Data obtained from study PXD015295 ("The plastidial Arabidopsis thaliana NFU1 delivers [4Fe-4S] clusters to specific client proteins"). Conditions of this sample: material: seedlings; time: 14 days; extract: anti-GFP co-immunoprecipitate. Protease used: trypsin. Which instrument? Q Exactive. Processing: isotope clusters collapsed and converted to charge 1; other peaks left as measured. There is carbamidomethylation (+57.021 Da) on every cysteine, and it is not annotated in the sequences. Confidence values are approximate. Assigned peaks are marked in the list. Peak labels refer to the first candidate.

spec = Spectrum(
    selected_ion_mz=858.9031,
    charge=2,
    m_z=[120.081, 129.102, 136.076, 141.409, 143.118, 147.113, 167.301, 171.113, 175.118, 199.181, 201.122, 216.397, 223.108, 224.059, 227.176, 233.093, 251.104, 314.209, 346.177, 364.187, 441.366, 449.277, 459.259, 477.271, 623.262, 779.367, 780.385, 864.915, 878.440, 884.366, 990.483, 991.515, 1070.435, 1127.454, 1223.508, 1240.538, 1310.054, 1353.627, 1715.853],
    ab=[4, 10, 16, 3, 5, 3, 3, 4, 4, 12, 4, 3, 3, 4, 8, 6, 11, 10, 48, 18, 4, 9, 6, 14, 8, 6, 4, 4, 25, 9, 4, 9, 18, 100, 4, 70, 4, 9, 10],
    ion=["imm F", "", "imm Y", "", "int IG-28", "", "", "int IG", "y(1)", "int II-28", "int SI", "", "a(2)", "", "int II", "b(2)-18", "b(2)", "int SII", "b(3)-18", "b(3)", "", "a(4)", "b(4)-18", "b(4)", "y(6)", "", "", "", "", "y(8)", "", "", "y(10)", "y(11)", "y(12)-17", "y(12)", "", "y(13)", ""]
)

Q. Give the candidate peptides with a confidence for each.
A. YSIIIGGENFGCGSSR
P(correct): 0.99

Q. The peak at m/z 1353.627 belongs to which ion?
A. m/z 1353.627 is labelled y(13), which refers to the last 13 residues (IIGGENFGCGSSR), charge 1+.